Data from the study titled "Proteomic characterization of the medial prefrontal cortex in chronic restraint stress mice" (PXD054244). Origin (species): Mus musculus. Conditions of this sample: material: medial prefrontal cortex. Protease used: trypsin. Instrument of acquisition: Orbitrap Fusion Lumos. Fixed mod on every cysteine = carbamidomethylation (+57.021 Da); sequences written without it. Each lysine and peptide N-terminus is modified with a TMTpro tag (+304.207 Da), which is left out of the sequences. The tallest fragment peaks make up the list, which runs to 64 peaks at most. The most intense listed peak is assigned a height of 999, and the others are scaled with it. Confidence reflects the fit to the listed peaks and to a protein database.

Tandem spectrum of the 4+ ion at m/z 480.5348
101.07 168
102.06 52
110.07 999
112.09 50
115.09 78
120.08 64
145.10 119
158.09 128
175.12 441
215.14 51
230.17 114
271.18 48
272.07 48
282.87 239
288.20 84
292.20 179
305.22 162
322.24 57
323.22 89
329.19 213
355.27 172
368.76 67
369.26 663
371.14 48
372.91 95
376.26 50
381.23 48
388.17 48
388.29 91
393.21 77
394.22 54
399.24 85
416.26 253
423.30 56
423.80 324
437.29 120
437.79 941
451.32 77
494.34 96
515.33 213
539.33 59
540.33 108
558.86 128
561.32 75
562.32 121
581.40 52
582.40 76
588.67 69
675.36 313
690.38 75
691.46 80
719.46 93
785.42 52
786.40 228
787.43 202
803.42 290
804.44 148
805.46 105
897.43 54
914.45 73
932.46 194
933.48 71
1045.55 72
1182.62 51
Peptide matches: {"KHLEQCVQLR": 0.99}
Modified residues: only the fixed ones | Monoisotopic mass: 1918.1068 Da | Cleavages seen: 9 of 9 | Taxon: Mus musculus | Measured neutral mass: 1918.110 Da | Order taken from the database: none
Assigned peaks: 101.07 (Q immonium), 102.06 (E immonium), 110.07 (H immonium), 112.09 (R-NH3 immonium), 158.09 (y1-NH3), 175.12 (y1), 271.18 (y2-NH3), 288.20 (y2), 292.20 (b2³⁺), 305.22 (intact tag), 369.26 (b1²⁺), 372.91 (b4³⁺), 388.17 (int(QCV)), 399.24 (y3-NH3), 416.26 (y3), 437.79 (b2²⁺), 494.34 (b3²⁺), 515.33 (y4), 558.86 (b4²⁺), 675.36 (y5), 786.40 (y6-NH3), 803.42 (y6), 914.45 (y7-H2O), 932.46 (y7), 1045.55 (y8), 1182.62 (y9)